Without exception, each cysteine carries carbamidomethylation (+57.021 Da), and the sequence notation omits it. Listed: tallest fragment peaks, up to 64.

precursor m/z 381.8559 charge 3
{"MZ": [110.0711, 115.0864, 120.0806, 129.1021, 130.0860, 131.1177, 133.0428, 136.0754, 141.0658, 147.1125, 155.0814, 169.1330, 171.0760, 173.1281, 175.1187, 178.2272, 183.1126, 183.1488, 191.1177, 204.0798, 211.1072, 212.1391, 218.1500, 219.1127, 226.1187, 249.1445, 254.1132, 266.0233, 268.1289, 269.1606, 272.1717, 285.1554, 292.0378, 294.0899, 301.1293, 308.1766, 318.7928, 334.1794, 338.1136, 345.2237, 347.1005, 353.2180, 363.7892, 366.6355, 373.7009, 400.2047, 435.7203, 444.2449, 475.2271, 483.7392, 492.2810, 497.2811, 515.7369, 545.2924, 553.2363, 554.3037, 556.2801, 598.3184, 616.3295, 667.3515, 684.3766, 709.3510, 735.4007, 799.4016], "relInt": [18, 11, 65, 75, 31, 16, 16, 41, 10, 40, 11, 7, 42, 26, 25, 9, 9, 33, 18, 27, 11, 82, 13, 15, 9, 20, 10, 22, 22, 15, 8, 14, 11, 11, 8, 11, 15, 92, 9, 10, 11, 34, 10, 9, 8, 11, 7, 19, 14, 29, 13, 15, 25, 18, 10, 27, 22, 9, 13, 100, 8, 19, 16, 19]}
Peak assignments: 147.11 = y1, 556.28 = y4, 684.38 = y5, 799.40 = y6, 400.20 = y6^2, 435.72 = y7^2, 515.74 = y8^2, 129.10 = y1-H2O, 130.09 = y1-NH3, 492.28 = y4-CH4SO, 667.35 = y5-NH3, 334.18 = y5-NH3^2, 735.40 = y6-CH4SO, 483.74 = y8-CH4SO^2, 347.10 = internal-CAN(deam), 133.04 = imm C(cam), 136.08 = imm Y
Suggested sequence: ICAN(deam)KYM(ox)VK
Probability correct: 99%
Mods: deamidation on N4 and oxidation on M7 | Order taken from the database: Y6-V8

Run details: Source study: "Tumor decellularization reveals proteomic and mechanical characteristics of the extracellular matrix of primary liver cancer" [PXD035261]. Species sampled: Homo sapiens. The peptides result from digestion with trypsin. Fragmentation by HCD; spectra measured on Orbitrap Fusion Lumos.